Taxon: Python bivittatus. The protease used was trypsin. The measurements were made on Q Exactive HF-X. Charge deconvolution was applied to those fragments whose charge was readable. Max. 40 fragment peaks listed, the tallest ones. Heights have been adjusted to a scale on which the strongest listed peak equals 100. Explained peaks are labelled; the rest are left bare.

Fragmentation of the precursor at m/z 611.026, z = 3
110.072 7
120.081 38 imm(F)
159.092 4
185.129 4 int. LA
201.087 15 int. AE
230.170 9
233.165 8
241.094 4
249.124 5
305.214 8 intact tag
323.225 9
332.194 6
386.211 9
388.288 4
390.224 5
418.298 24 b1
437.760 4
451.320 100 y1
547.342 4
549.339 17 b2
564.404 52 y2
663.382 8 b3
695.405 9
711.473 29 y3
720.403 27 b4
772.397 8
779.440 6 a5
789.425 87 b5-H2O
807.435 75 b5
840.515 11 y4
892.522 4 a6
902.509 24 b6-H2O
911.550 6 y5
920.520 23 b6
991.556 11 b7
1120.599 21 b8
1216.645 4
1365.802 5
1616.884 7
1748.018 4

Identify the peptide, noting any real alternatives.
[+304.2071]-LMNGSLAEFIK[+304.2071] [0.99]

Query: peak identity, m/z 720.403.
The signal at m/z 720.403 corresponds to b4, namely the first 4 residues (LMNG), charge 1+.

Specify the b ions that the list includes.
b1, b2, b3, b4, b5, b6, b7 and b8.